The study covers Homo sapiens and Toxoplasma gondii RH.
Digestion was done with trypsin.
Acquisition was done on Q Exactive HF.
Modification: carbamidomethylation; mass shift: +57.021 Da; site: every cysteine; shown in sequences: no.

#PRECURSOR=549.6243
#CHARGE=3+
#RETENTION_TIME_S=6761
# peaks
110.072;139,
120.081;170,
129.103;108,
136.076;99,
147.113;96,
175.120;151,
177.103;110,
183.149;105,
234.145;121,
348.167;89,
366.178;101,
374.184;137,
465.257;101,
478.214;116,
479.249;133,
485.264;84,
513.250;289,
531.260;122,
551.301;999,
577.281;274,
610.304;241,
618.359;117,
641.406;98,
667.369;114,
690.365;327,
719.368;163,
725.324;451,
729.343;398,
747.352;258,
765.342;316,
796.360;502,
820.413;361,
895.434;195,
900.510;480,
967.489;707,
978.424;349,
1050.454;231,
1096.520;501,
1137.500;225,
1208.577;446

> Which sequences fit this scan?
1) HLDFPHPIIVEDSK - 99%

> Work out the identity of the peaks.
{"110.072": "immonium H", "120.081": "immonium F", "129.103": "y1-18", "147.113": "y1", "234.145": "y2", "348.167": "b3-18", "366.178": "b3", "374.184": "b6^2+", "478.214": "y4", "479.249": "b8^2+", "513.250": "b4", "577.281": "y5", "610.304": "b5", "667.369": "int. PIIVED", "690.365": "y6", "719.368": "a6", "729.343": "b6-18", "747.352": "b6", "900.510": "y8"}

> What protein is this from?
CS domain protein (BN1205_059010, B9QQK5, Toxoplasma gondii), residues 55 to 68.

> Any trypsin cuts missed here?
No missed sites.

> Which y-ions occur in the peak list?
y1, y2, y4, y5, y6 and y8.